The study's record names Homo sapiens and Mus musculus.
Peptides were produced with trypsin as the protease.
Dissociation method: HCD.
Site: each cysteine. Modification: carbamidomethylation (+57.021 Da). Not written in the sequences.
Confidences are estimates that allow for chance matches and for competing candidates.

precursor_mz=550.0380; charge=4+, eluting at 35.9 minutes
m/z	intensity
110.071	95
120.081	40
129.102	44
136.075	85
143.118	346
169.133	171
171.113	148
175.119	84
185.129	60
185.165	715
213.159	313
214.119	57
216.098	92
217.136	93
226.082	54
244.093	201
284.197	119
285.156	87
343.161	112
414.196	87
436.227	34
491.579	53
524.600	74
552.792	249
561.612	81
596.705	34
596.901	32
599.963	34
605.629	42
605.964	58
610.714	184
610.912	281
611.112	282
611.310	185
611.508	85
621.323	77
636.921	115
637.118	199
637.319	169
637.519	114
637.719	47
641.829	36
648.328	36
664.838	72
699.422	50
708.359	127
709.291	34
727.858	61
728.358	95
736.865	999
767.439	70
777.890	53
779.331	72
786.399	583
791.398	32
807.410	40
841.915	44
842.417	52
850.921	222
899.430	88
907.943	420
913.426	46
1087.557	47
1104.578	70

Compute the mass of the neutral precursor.
Using (m/z − 1.00728) × 4, the mass is 2196.123 Da.

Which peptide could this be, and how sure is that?
VIAVNEVGSSHPSLPSERYR (99%)

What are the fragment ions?
110.071 = imm H, 136.075 = imm Y, 143.118 = internal-AV-CO, 171.113 = internal-AV, 175.119 = y(1)+, 185.129 = internal-IA, 185.165 = a(2)+, 213.159 = b(2)+, 214.119 = internal-VN, 216.098 = internal-NE-CO, 226.082 = internal-NE-H2O, 244.093 = internal-NE, 284.197 = b(3)+, 285.156 = internal-AVN, 343.161 = internal-VNE, 414.196 = internal-AVNE, 491.579 = y(13)+++, 524.600 = y(14)+++, 552.792 = y(9)++, 605.629 = y(16)+++, 605.964 = y(16)+++ isotope, 621.323 = y(10)++, 664.838 = y(11)++, 708.359 = y(12)++, 727.858 = y(13)-H2O++, 728.358 = y(13)-NH3++, 736.865 = y(13)++, 777.890 = y(14)-NH3++, 786.399 = y(14)++, 807.410 = y(6)+, 841.915 = y(15)-H2O++, 842.417 = y(15)-H2O++ isotope, 850.921 = y(15)++, 899.430 = y(16)-NH3++, 907.943 = y(16)++, 1087.557 = y(9)-NH3+, 1104.578 = y(9)+

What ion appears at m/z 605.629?
It is y(16)+++ at m/z 605.629: the last 16 residues (NEVGSSHPSLPSERYR), charge 3+.

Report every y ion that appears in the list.
y1, y6, y9, y10, y11, y12, y13, y14, y15 and y16.

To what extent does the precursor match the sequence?
The error is -2.7 ppm relative to the theoretical m/z of 550.0395.

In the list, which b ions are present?
b2 and b3.